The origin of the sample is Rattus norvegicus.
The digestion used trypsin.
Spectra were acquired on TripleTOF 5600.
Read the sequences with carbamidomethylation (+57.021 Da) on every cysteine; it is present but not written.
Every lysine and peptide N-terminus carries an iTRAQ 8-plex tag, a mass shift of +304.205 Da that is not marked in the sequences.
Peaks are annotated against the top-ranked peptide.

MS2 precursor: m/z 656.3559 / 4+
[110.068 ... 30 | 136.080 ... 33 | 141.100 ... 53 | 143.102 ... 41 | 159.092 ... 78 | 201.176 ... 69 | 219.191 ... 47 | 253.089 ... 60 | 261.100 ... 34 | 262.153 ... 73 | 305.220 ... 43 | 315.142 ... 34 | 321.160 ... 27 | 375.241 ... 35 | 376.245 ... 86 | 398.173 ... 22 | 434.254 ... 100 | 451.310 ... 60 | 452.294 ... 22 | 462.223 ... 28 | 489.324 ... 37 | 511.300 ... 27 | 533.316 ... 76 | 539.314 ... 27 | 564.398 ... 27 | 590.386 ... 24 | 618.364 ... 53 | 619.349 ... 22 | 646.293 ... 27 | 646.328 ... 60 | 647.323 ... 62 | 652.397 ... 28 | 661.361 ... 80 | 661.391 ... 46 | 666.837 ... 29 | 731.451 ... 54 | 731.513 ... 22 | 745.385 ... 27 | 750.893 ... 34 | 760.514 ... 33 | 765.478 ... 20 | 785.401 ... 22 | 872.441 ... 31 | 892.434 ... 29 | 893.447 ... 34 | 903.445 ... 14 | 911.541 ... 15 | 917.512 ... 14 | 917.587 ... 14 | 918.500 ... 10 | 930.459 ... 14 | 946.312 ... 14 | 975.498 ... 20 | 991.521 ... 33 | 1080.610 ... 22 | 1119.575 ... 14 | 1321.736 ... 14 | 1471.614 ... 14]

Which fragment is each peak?
imm H at 110.07, imm W at 159.09, b1 at 376.25, y1 at 451.31, b2 at 489.32, y2 at 564.40, a3 at 590.39, b3 at 618.36, b8++ at 666.84, b4 at 731.45, b10++ at 750.89, y4 at 760.51, b5 at 917.51, b6 at 1080.61

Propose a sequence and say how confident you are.
AIELWYHDPACTTPVLK 0.99

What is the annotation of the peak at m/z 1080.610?
Peak m/z 1080.610 -> b6: the first 6 residues (AIELWY), charge 1+.

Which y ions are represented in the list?
y1, y2 and y4.

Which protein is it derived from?
Exportin 7 (Xpo7, F1LQM9), residues 758 to 774.

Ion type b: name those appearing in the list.
b1, b2, b3, b4, b5, b6, b8 and b10.